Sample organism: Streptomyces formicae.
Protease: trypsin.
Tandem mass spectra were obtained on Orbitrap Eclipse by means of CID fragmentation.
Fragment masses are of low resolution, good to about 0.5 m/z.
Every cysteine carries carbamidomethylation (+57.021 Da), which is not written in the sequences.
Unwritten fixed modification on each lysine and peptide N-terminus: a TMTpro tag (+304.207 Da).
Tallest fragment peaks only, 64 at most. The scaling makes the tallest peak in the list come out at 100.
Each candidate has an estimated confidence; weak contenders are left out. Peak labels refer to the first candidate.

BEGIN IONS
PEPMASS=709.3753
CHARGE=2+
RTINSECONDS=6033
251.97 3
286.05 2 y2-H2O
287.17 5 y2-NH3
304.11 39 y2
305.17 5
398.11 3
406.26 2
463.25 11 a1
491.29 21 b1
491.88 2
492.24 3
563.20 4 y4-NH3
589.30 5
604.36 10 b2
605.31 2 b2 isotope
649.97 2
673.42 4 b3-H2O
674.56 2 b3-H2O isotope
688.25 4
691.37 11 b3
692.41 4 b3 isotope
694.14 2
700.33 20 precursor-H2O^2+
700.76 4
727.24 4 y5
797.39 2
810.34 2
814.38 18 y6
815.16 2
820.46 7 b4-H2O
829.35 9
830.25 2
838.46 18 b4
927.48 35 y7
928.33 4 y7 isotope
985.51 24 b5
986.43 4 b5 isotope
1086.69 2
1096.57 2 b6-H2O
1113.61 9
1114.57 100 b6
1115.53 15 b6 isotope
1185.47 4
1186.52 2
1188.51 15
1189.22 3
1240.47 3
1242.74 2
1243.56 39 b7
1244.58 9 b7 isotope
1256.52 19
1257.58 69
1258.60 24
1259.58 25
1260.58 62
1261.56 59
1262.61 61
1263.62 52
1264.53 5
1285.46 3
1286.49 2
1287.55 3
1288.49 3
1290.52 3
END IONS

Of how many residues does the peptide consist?
8 amino acid residues.

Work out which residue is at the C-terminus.
Arginine (R)

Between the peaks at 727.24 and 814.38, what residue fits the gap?
The residue matching the gap of 87.14 is serine (S), residue mass 87.03.

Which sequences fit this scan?
1. WLSFFEER (firm)